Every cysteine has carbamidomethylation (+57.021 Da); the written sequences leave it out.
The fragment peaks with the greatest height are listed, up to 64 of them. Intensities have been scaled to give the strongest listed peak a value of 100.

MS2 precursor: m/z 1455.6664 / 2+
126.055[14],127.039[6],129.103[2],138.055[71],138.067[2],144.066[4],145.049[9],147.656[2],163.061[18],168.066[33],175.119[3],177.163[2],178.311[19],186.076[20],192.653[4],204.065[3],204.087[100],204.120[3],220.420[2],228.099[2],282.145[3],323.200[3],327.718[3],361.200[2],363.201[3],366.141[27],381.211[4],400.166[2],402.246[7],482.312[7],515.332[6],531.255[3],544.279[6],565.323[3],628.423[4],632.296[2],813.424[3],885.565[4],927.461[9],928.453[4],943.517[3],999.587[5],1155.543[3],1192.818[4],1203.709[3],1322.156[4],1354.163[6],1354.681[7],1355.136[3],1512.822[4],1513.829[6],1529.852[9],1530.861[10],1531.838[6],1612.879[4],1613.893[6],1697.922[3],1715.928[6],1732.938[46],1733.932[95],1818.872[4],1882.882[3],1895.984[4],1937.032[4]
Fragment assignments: y1 at 175.119, y3 at 402.246, y4 at 515.332, y5 at 628.423, y8 at 885.565, y9 at 999.587, b5 at 531.255, b4-H2O at 400.166, oxonium HexNAc fragment at 138.055, oxonium HexNAc fragment at 144.066, oxonium HexNAc-2H2O at 168.066, oxonium HexNAc-H2O at 186.076, oxonium HexNAc at 204.087, oxonium HexHexNAc at 366.141, Y0 at 1529.852, Y1 at 1732.938, Y0 13C at 1530.861, Y1 13C at 1733.932
Match: GCTVIN[Glycan:HexNAc2Hex6]GSLIINIR via the M+2 peak
ID confidence: 90%
Explained intensity: 67%; Bonds covered: 6 of 13; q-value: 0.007; Observed mass: 2909.318 Da (M+2 peak)

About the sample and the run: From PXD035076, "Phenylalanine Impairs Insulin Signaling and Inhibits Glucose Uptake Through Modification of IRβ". Organism: Homo sapiens. Conditions of this sample: strain: HepG2; material: cells; genotype: ectopic expression of FLAG-tagged insulin receptor; extract: anti-FLAG immunoprecipitation of insulin receptor, on-bead trypsin digest. The proteins were cleaved with trypsin. Data were collected with HCD fragmentation on Orbitrap Fusion Lumos.